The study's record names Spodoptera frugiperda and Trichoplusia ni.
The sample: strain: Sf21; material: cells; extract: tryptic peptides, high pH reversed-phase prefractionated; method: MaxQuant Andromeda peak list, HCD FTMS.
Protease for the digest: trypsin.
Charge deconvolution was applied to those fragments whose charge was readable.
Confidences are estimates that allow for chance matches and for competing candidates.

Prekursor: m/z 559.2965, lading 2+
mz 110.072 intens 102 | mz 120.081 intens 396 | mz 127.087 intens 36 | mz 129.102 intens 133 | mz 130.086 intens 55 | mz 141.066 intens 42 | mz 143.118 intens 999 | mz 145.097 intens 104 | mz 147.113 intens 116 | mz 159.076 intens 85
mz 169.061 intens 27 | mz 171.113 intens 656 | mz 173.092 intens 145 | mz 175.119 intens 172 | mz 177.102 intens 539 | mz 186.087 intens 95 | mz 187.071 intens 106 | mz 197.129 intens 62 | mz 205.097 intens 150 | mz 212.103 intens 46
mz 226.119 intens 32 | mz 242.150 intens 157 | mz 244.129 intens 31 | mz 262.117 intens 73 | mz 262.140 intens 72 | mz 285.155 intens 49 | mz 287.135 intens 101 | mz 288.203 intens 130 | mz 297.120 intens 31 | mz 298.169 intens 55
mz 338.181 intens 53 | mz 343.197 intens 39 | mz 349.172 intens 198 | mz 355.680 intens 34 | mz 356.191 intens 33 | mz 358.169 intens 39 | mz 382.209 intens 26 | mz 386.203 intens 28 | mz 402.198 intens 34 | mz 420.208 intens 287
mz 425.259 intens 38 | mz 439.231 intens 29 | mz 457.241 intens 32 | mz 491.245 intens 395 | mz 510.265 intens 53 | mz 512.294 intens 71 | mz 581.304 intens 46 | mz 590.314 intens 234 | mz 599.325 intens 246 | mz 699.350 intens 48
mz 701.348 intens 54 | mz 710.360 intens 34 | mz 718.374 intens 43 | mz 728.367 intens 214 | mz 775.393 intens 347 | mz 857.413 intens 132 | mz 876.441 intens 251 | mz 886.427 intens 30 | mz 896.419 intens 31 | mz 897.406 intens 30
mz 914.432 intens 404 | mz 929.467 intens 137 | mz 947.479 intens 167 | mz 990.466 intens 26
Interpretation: GLATGQVAASDK
Est. probability: 99%
Modified residues: none
Elemental formula: C46H80N14O18
Error: +0.8 ppm
Bond coverage: 10 of 11
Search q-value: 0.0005
Fragment annotation: [(143.118, "a2"), (171.113, "b2"), (491.245, "y5"), (775.393, "y8"), (420.208, "y4"), (876.441, "y9"), (590.314, "y6"), (349.172, "y3"), (947.479, "y10"), (242.150, "b3"), (173.092, "internal AT"), (929.467, "y10-H2O"), (129.102, "y1-H2O"), (147.113, "y1"), (145.097, "internal AT-CO"), (287.135, "internal TGQ"), (186.087, "internal GQ"), (159.076, "internal TG"), (262.140, "y2"), (130.086, "y1-NH3"), (701.348, "y7-NH3"), (510.265, "b6-H2O"), (285.155, "internal GQV"), (718.374, "y7"), (141.066, "internal TG-H2O"), (343.197, "b4"), (358.169, "internal ATGQ"), (402.198, "y4-H2O"), (356.191, "internal GQVA"), (244.129, "y2-H2O"), (386.203, "internal TGQV"), (382.209, "b5-H2O")]